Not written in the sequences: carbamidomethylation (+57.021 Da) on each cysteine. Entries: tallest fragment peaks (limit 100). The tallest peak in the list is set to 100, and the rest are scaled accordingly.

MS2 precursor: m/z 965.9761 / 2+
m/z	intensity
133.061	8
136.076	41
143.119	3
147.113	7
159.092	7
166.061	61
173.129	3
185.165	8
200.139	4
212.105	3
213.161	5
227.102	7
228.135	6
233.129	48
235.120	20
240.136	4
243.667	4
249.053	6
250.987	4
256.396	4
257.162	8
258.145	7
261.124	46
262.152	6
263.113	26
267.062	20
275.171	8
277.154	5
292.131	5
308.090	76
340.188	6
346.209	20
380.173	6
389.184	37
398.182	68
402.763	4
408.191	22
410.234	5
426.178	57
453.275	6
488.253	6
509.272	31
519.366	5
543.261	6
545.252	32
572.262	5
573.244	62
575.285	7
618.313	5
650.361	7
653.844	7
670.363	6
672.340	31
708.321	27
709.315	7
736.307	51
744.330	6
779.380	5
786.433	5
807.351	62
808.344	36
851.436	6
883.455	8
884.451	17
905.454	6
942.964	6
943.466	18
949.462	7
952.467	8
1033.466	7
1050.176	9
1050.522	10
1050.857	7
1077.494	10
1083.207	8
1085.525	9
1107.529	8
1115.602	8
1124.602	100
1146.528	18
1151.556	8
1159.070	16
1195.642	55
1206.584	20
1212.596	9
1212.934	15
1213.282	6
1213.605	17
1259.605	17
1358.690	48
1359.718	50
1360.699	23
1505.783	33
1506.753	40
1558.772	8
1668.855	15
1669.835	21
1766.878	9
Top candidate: [+27.9949]-HPYFYAPELLYYAQK
Estimated confidence: very likely
Theoretical neutral mass: 1929.9301 Da | Mass error: +3.9 ppm | Matched intensity: 57% | Bonds covered: 12 of 14 | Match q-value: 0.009 | Observed mass: 1929.938 Da | Order not shown by the fragments: P7-L9
Assignments: y1 = 147.113, y2 = 275.171, y3 = 346.209, y4 = 509.272, y5 = 672.340, y9 = 1124.602, y10 = 1195.642, y11 = 1358.690, y12 = 1505.783, y13 = 1668.855, y14^2 = 883.455, b1 = 166.061, b2 = 263.113, b3 = 426.178, b4 = 573.244, b5 = 736.307, b6 = 807.351, b9 = 1146.528, b10 = 1259.605, y2-H2O = 257.162, y2-NH3 = 258.145, a2 = 235.120, a3 = 398.182, a4 = 545.252, internal-PE = 227.102, internal-PY-CO = 233.129, internal-PY = 261.124, internal-LY = 277.154, internal-PEL = 340.188, internal-PYF = 408.191, Y immonium = 136.076

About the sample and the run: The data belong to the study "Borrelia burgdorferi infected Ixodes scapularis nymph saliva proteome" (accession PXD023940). Experimental condition: organism: Ixodes scapularis; material: saliva. Enzyme: trypsin. Note that the instrument was Q Exactive.